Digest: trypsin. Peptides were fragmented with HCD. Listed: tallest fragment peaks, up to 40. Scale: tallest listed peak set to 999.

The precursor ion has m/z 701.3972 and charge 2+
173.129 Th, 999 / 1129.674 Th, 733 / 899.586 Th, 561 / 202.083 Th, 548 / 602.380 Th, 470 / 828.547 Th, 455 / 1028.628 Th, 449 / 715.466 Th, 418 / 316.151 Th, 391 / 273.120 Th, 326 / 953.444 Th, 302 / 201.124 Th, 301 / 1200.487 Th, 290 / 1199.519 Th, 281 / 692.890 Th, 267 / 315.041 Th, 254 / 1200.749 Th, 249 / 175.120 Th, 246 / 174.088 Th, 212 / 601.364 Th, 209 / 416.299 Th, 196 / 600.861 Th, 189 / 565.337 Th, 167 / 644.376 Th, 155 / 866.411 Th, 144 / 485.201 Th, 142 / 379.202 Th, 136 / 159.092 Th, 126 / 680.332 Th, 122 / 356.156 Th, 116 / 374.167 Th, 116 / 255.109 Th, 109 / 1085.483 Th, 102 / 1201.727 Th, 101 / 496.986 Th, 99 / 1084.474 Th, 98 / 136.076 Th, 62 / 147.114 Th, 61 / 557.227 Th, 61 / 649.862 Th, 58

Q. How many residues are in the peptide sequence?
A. Its length is 12 residues.

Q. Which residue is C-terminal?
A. R, arginine.

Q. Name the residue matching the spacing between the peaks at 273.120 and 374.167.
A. Between the peaks lies a gap of 101.047, matching threonine (T), for which the residue mass is 101.048.

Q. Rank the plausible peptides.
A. {"NSATEALLWLKR": 0.99}

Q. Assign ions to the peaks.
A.
Imm-W 159.092
a2 174.088
y1 175.120
b2 202.083
b3-H2O 255.109
b3 273.120
b4-H2O 356.156
b4 374.167
y3 416.299
b5-H2O 485.201
b6-NH3 557.227
y9^2 565.337
y10^2 600.861
y10^2 iso1 601.364
y4 602.380
y11^2 644.376
prec-NH3^2 692.890
y5 715.466
y6 828.547
y7 899.586
y8 1028.628
y9 1129.674

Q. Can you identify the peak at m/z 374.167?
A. What appears at m/z 374.167 is b4, namely the first 4 residues (NSAT), charge 1+.